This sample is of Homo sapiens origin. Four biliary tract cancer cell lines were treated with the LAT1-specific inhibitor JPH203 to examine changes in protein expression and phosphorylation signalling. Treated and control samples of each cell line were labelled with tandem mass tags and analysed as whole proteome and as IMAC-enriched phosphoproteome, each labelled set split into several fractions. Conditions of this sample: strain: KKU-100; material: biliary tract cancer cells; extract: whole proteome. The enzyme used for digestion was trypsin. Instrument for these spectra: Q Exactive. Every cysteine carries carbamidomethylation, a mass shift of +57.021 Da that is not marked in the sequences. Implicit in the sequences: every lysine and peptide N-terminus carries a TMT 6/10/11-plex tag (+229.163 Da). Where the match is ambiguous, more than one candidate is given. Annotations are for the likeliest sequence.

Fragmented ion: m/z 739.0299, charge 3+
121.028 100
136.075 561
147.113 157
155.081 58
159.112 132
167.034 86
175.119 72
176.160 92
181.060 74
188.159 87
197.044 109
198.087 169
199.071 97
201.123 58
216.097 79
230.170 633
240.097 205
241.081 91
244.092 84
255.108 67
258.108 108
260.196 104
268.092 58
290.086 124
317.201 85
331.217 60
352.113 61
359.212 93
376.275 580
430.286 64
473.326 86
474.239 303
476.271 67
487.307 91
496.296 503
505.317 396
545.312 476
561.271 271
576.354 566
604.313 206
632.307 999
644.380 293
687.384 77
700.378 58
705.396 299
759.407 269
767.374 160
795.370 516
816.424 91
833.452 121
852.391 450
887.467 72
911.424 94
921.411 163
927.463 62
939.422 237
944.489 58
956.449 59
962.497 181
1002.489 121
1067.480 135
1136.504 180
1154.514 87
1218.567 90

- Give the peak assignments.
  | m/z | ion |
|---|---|
| 632.307 | b4 |
| 230.170 | intact tag |
| 376.275 | y1 |
| 576.354 | y3 |
| 136.075 | immonium Y |
| 795.370 | b5 |
| 852.391 | b6 |
| 505.317 | y2 |
| 474.239 | b2 |
| 705.396 | y4 |
| 561.271 | b3 |
| 939.422 | b7 |
| 604.313 | a4 |
| 240.097 | int EQ-H2O |
| 962.497 | y6 |
| 1136.504 | b9-H2O |
| 198.087 | int SQ-H2O |
| 921.411 | b7-H2O |
| 767.374 | a5 |
| 1067.480 | b8 |
| 833.452 | y5 |
| 258.108 | int EQ |
| 911.424 | a7 |
| 359.212 | b1 |
| 487.307 | y2-H2O |
| 816.424 | y5-NH3 |
| 1154.514 | b9 |
| 216.097 | int SQ |
| 687.384 | y4-H2O |
| 331.217 | a1 |
| 944.489 | y6-H2O |

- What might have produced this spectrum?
  EDSAYGSQSVEQEAEK
Match probability: 0.99

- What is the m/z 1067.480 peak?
  The peak at m/z 1067.480 belongs to b8, i.e. the first 8 residues (EDSAYGSQ), charge 1+.